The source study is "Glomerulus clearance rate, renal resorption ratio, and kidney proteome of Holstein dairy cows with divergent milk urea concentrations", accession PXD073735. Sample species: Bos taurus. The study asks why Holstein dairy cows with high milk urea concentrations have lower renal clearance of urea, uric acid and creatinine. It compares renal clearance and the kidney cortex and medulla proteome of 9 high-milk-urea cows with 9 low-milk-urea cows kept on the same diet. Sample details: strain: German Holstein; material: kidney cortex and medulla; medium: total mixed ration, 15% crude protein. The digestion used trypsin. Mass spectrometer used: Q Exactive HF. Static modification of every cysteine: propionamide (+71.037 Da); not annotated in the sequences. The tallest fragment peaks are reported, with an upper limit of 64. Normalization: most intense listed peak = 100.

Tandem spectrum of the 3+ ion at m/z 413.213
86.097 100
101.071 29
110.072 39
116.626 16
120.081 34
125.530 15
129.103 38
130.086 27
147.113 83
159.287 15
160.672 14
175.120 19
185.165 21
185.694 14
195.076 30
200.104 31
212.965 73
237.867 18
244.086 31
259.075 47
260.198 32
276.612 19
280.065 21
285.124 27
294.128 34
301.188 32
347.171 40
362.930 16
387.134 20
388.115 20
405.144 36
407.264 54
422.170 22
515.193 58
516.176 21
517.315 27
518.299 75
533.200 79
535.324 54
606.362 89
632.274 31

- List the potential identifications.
  QM[Oxidation]EQVAQFLK
Confidence: very strong, 99%

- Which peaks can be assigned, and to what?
  147.113 y1, 260.198 y2, 407.264 y3, 535.324 y4, 606.362 y5, 405.144 b3, 533.200 b4, 632.274 b5, 129.103 y1-18, 130.086 y1-17, 517.315 y4-18, 518.299 y4-17, 259.075 b2-17, 387.134 b3-18, 388.115 b3-17, 515.193 b4-18, 516.176 b4-17, 101.071 a1, 200.104 internal AQ, 347.171 internal AQF, 86.097 L/I immonium, 120.081 F immonium

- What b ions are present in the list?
  b3, b4 and b5.

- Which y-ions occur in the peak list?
  y1, y2, y3, y4 and y5.